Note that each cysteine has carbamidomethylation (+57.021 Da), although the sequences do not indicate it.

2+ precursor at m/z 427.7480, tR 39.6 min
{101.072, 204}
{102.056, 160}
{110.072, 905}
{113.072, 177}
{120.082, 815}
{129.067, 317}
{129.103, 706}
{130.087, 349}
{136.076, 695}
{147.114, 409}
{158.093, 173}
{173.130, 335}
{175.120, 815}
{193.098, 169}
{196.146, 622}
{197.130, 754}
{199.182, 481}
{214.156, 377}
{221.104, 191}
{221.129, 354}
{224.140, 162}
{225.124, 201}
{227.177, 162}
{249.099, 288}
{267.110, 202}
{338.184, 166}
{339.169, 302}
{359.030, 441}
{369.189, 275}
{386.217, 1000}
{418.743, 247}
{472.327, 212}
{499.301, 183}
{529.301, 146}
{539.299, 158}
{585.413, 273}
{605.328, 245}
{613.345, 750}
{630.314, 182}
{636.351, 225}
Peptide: QINLPNR [50%]; else QINIPNR [50%]
Measured neutral mass: 853.481 Da
Peaks accounted for for the leading candidate: y1+ at 175.120, y3+ at 386.217, y4+ at 499.301, y5+ at 613.345, y1-NH3+ at 158.093, y3-NH3+ at 369.189, b2-H2O+ at 224.140, b2-NH3+ at 225.124, b3-H2O+ at 338.184, b3-NH3+ at 339.169, a1+ at 101.072, a2+ at 214.156, precursor-H2O++ at 418.743

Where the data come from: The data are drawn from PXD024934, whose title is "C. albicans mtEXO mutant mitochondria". The sample under study is from Candida albicans. The sample: material: isolated mitochondria; extract: FASP trypsin digest. The peptides come from proteins digested with trypsin. Tandem mass spectra were obtained on LTQ Orbitrap Elite by means of HCD fragmentation.